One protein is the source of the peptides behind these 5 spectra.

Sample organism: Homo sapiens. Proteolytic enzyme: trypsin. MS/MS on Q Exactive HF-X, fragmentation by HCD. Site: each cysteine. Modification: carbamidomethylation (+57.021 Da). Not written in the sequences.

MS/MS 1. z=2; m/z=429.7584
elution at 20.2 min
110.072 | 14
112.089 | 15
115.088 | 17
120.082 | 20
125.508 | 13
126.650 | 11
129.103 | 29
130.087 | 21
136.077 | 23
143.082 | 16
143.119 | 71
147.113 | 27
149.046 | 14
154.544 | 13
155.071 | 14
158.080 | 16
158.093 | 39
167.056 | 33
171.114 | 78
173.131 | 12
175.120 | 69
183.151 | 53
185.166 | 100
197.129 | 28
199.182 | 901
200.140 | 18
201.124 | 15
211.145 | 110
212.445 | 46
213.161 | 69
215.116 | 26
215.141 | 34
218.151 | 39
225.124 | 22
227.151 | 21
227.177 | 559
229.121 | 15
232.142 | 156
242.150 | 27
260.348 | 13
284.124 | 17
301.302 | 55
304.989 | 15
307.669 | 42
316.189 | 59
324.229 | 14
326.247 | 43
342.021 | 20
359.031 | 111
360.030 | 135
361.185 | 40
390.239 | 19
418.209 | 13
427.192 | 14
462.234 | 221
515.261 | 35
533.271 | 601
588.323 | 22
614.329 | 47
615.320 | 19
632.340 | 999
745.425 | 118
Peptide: LLVATEGR [99%]
Identified fragments: immonium R-NH3 (112.089); int. VA-CO (143.119); y1-NH3 (158.093); int. VA (171.114); y1 (175.120); int. LV-CO (185.166); a2 (199.182); int. LV (213.161); y2-NH3 (215.116); b2 (227.177); y2 (232.142); y6-H2O^2 (307.669); b3 (326.247); y3 (361.185); y4 (462.234); y5-H2O (515.261); y5 (533.271); y6-H2O (614.329); y6-NH3 (615.320); y6 (632.340); y7 (745.425)

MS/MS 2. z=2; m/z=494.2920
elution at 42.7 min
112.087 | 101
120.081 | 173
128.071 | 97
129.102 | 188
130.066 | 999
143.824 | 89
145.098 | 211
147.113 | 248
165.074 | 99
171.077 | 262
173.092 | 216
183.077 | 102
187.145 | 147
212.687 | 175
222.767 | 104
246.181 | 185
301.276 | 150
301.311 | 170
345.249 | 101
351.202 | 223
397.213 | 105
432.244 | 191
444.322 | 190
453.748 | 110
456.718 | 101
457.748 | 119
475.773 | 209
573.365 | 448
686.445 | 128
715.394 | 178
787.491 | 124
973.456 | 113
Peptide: EATLEVVVK [99%]
Identified fragments: y1-H2O (129.102); y1 (147.113); a2 (173.092); b2-H2O (183.077); y2 (246.181); y3 (345.249); b4-H2O (397.213); y4 (444.322); y5 (573.365); y6 (686.445); y7 (787.491)

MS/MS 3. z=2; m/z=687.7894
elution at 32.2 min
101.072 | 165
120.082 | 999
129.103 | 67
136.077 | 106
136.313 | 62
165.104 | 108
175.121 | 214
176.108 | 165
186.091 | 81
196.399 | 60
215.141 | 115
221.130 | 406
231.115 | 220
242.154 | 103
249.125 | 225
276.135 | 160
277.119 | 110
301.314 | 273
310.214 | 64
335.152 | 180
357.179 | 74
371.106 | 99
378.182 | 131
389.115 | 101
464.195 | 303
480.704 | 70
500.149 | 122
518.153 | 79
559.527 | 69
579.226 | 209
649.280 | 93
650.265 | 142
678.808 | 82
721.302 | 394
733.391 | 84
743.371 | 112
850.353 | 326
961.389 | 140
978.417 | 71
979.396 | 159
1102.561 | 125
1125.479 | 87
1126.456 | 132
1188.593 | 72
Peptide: FTFQ(+0.98)EAAN(+0.98)ECR [99%]
Identified fragments: immonium F (120.082); y1 (175.121); a2 (221.130); b2-H2O (231.115); b2 (249.125); int. FQ(+0.98) (277.119); y2 (335.152); b3-H2O (378.182); y3 (464.195); y4 (579.226); y5 (650.265); y6 (721.302); y7 (850.353); y8-H2O (961.389); y8 (979.396); y9 (1126.456)

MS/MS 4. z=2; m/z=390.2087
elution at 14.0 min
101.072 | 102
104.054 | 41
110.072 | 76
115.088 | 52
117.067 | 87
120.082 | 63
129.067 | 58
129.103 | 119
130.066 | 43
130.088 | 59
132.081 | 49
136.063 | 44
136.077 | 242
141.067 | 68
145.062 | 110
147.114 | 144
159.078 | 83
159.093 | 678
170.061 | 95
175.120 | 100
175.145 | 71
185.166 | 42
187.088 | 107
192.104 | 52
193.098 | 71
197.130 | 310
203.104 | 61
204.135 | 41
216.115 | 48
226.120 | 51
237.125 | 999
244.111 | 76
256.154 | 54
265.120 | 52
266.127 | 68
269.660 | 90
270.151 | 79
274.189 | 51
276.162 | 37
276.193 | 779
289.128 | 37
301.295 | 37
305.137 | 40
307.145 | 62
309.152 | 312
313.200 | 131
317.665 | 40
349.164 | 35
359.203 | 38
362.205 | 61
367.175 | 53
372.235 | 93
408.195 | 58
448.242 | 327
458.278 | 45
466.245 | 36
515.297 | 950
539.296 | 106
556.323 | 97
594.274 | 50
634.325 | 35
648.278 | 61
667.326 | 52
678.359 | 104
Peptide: TYGVRPS [95%]
Identified fragments: immonium Y (136.077); y2 (203.104); a2 (237.125); b2 (265.120); int. GVR (313.200); y3 (359.203); y4 (458.278); y5 (515.297); y6 (678.359)

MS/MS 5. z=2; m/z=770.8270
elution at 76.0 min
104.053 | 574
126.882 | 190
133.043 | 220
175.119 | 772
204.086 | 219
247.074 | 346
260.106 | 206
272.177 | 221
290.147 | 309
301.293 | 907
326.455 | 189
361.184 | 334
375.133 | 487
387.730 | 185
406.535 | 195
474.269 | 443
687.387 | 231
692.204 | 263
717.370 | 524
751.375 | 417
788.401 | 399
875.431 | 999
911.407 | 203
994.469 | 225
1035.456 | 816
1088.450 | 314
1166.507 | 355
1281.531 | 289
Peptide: AGMDMCSAGWLADR [99%]
Identified fragments: immonium M (104.053); immonium C(cam) (133.043); y1 (175.119); int. MD (247.074); b3 (260.106); y2 (290.147); y3 (361.184); b4 (375.133); y4 (474.269); y6 (717.370); y7 (788.401); y8 (875.431); y9 (1035.456); y10 (1166.507); y11 (1281.531)

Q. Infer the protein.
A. Aggrecan core protein (ACAN, P16112).